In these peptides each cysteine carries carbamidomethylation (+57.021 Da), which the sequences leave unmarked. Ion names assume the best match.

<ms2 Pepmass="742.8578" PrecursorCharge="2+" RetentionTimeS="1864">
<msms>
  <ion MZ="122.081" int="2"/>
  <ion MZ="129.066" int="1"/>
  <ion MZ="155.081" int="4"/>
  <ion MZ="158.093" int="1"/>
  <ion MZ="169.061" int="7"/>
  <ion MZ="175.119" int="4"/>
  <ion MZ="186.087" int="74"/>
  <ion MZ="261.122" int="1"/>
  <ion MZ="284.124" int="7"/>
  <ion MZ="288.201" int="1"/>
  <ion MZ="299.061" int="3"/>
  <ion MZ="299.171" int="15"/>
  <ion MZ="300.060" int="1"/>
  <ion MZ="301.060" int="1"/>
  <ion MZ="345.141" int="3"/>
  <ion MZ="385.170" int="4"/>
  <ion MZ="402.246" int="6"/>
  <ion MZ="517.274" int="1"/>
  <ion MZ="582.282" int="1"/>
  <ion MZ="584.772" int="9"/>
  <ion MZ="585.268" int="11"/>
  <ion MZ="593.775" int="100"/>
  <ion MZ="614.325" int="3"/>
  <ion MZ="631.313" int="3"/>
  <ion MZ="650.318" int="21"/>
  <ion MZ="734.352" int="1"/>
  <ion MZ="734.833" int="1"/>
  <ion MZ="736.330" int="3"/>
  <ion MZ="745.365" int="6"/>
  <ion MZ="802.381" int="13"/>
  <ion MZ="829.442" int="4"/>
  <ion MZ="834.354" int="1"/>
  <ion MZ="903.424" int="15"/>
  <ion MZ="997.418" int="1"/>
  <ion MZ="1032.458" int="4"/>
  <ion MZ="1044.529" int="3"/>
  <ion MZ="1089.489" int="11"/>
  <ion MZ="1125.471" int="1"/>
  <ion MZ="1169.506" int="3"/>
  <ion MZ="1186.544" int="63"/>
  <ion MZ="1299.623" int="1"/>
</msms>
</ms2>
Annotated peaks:
155.081 → int PG
158.093 → a2
169.061 → b2-NH3
175.119 → y1
186.087 → b2
284.124 → int PGE
288.201 → y2
299.171 → b3
345.141 → int GETG
385.170 → int PGET
402.246 → y3
517.274 → y4
582.282 → b6
584.772 → y11-H2O++
585.268 → y11-NH3++
593.775 → y11++
631.313 → y5
650.318 → y12++
734.352 → prec-NH3++
745.365 → y6
802.381 → y7
903.424 → y8
1032.458 → y9
1089.489 → y10
1169.506 → y11-NH3
1186.544 → y11
1299.623 → y12
Plausible peptides:
1) GQLPGETGNNDNLR	0.99
Modifications: none
Theoretical neutral mass: 1483.7015 Da
Precursor error: -0.3 ppm
Explained intensity: 93%
Cleavages seen: 12 of 13
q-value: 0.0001
Protein match: Urease subunit alpha (ureC, P73061)
Order taken from the database: G1-Q2

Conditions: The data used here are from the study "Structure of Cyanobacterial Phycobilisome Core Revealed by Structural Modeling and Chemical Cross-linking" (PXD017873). The analysed material came from Synechocystis sp. PCC 6803 substr. GT-S. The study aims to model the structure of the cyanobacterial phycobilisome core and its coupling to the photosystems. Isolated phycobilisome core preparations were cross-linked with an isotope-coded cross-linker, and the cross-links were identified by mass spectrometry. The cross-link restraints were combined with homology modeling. Recorded for this sample: treatment: BS3 chemical cross-linking. Proteolysis: trypsin. Tandem mass spectra were obtained on Q Exactive HF.